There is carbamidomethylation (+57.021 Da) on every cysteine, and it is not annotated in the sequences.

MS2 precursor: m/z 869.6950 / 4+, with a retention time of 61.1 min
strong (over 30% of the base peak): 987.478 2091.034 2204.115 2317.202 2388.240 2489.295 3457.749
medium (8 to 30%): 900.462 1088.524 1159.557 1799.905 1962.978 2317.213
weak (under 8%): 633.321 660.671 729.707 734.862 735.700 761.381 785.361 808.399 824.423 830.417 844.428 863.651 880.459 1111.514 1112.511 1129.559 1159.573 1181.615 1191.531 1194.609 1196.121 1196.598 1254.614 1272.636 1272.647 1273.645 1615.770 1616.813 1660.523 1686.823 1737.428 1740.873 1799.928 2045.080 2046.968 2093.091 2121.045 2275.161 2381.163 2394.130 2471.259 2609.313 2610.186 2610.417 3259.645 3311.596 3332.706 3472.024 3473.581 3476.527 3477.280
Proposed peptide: SLEDPKDPETDKIFAIYQLIATPEQTEDLR (probable, 90%)
Modified residues: none | Molecular formula: C154H243N37O54 | Error: +3.0 ppm | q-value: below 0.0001 | Measured neutral mass: 3474.751 Da | Stretches of unproven order: S1-D7, P8-T10, D11-I13, P23-E24, T26-R30
Marked peaks: b19 (2204.115); y8 (987.478); b18 (2091.034); b20 (2317.202); b22 (2489.295); b21 (2388.240); y9 (1088.524); y10 (1159.557); b16 (1799.905); b17 (1962.978); b16^2 (900.462); b7 (785.361); y11 13C (1273.645); b21^2 (1194.609); y6 (761.381); y11 (1272.647); b15 (1686.823); y5 (633.321); b22-H2O (2471.259); b13^2 (734.862); b14 (1615.770); b10 (1112.511); b14^2 (808.399)

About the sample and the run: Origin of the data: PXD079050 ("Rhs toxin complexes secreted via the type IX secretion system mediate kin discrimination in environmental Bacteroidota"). The sample derives from Chryseobacterium nematophagum. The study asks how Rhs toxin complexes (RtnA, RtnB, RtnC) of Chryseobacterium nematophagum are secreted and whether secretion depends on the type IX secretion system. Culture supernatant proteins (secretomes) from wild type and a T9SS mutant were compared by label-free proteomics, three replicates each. The digest was prepared with trypsin. Spectrometer: timsTOF HT.